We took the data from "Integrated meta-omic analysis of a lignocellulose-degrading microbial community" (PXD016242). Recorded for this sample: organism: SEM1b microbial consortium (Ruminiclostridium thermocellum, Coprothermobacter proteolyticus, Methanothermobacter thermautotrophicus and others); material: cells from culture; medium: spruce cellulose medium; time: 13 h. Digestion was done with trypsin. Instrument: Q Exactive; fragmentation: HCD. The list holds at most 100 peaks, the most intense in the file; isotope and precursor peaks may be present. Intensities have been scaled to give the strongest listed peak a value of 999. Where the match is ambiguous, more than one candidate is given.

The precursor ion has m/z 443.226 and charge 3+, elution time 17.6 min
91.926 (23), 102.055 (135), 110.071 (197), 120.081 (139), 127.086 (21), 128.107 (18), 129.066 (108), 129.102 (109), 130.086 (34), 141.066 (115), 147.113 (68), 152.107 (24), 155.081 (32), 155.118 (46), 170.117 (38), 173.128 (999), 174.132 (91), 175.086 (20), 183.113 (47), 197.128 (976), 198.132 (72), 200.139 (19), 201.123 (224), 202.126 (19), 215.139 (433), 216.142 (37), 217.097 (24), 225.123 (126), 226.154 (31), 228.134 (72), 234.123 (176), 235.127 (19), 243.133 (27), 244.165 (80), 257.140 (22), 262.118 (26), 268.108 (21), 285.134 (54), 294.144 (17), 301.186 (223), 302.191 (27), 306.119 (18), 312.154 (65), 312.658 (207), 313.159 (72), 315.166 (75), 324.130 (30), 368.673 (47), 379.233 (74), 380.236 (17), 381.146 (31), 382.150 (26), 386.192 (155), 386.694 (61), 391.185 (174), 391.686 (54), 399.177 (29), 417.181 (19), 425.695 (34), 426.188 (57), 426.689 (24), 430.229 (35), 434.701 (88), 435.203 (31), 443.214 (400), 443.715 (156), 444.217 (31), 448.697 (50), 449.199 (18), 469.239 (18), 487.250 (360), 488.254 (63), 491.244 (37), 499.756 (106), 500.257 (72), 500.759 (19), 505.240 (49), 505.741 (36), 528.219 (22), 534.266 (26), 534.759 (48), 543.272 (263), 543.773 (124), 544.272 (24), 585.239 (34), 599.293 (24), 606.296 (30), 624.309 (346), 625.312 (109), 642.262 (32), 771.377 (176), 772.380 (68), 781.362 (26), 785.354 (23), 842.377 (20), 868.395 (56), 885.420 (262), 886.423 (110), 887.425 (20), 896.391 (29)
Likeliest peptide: ELSLNFHGEGPK - near certain, 99%
PTMs: none | Molecular formula: C59H90N16O19 | Monoisotopic mass: 1326.6568 Da | Intensity explained: 70% | Cleavages seen: 10 of 11 | Source protein: DNA-directed RNA polymerase subunit alpha (rpoA, A3DJK1) | Protein positions: 84-95 | Organism: Acetivibrio thermocellus | Measured neutral mass: 1326.656 Da | Residues whose order the peaks leave open: E1-L2
Ion assignments: 102.06 a1; 110.07 imm(H); 120.08 imm(F); 127.09 internal GP-CO; 129.10 y1-H2O; 130.09 y1-NH3; 147.11 y1; 155.08 internal GP; 173.13 internal LS-CO; 174.13 internal LS-CO isotope; 183.11 internal LS-H2O; 200.14 internal LN-CO; 201.12 internal LS; 202.13 internal LS isotope; 215.14 a2; 216.14 a2 isotope; 225.12 b2-H2O; 226.15 y2-H2O; 228.13 internal LN; 234.12 internal NF-CO; 235.13 internal NF-CO isotope; 243.13 b2; 244.17 y2; 257.14 internal FH-CO; 262.12 internal NF; 285.13 internal FH; 301.19 y3; 302.19 y3 isotope; 306.12 internal HGE-H2O; 312.15 b3-H2O; 312.66 y6++; 313.16 y6++ isotope; 315.17 internal SLN; 324.13 internal HGE; 386.19 y7++; 386.69 y7++ isotope; 399.18 internal NFH; 430.23 y4; 434.70 y8-NH3++; 435.20 y8-NH3++ isotope; 469.24 y5-H2O; 487.25 y5; 488.25 y5 isotope; 491.24 y9-NH3++; 499.76 y9++; 500.26 y9++ isotope; 500.76 y9++ 2nd isotope; 505.24 b9-H2O++; 505.74 b9-H2O++ isotope; 534.27 y10-H2O++; 534.76 y10-NH3++; 543.27 y10++; 543.77 y10++ isotope; 544.27 y10++ 2nd isotope; 606.30 y6-H2O; 624.31 y6; 625.31 y6 isotope; 771.38 y7; 772.38 y7 isotope; 868.40 y8-NH3; 885.42 y8; 886.42 y8 isotope; 887.43 y8 2nd isotope